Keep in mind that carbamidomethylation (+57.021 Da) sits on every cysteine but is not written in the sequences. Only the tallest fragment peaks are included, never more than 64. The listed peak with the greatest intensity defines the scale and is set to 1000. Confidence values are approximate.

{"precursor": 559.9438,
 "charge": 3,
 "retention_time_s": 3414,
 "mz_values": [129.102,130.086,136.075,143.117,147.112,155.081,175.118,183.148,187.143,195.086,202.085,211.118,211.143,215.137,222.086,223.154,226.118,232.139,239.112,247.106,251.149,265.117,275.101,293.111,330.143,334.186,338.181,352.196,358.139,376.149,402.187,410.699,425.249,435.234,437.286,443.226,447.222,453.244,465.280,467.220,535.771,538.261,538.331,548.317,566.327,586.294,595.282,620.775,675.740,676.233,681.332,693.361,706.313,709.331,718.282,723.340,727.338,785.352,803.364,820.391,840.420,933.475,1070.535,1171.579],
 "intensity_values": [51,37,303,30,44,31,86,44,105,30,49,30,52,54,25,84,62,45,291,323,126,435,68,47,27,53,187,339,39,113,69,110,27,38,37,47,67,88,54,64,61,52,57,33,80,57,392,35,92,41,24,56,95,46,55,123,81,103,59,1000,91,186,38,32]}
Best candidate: EYTLTHLPQGAEYR, probability 99%
Calculated mass: 1676.8158 Da
Matched intensity: 77%
From protein: Titin (Ttn, A2ASS6)
Residues whose order the peaks leave open: E1-Y2, T3-L4
Peak identities: 136.075 imm. Y; 175.118 y1; 183.148 internal LP-CO; 187.143 internal TL-CO; 211.118 internal TH-CO; 211.143 internal LP; 215.137 internal TL; 223.154 internal HL-CO; 226.118 internal PQ; 239.112 internal TH; 251.149 internal HL; 265.117 a2; 275.101 b2-H2O; 293.111 b2; 334.186 internal LTH-H2O; 338.181 y2; 352.196 internal LTH; 376.149 b3-H2O; 402.187 y7-NH3^2; 410.699 y7^2; 453.244 internal TLTH; 465.280 internal LTHL; 467.220 y3; 535.771 y9^2; 538.261 y4; 586.294 y10^2; 595.282 y5; 693.361 y12^2; 706.313 y6-NH3; 723.340 y6; 727.338 b6-H2O; 803.364 y7-NH3; 820.391 y7; 840.420 b7-H2O; 933.475 y8; 1070.535 y9; 1171.579 y10

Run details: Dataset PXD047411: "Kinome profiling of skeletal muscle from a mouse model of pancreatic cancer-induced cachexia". Sampled organism(s): Mus musculus. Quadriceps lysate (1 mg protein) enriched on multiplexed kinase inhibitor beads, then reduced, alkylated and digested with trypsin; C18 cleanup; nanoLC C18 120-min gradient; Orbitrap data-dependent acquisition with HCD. Sample details: strain: C57BL/6J; material: quadriceps muscle; extract: multiplexed kinase inhibitor bead enrichment. Digestion protease: trypsin. Measured on Q Exactive HF (HCD).